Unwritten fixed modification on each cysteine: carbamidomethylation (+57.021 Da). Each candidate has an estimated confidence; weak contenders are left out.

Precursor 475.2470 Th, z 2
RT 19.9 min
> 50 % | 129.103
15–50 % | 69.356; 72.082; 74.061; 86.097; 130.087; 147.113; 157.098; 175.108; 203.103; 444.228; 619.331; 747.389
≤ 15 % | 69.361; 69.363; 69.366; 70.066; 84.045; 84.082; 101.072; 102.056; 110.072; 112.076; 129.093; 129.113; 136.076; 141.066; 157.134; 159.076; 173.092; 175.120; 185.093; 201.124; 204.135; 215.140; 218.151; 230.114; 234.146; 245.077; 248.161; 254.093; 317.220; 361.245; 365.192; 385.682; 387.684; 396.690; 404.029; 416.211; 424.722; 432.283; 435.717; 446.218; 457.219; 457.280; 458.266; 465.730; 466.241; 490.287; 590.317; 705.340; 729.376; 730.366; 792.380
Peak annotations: y1+ +K 147.113, y2+ +T 248.161, y3+ +L 361.245, y4+ +Q(deam) 490.287, y5+ +E 619.331, y6+ +Q 747.389, y7++ +T 424.722, b2+ +TT 203.103, y1-H2O+ 129.103, y1-NH3+ 130.087, y6-H2O+ 729.376, y6-NH3+ 730.366, y6-H2O++ 365.192, y7-NH3++ 416.211, b2-H2O+ 185.093, a1+ 74.061, a2+ 175.108, p-H2O++ 466.241, E-H2O immonium 84.045, K-NH3 immonium 84.082, L/I immonium 86.097, Q immonium 101.072, E immonium 102.056
Plausible peptides:
1) TTQEQ(deam)LTK (99%)
Modifications: deamidation on Q5
Chemical formula: C39H68N10O17
Error: +3.2 ppm
Share of listed intensity explained: 60%
Organism: Mus musculus
Stretches of unproven order: none

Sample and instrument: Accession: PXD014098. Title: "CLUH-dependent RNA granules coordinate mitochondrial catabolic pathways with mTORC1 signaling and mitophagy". Organism(s): Mus musculus. The sample: material: primary hepatocytes; genotype: liver-specific Cluh knockout. The proteins were cleaved with trypsin. Data were collected with HCD fragmentation on Q Exactive.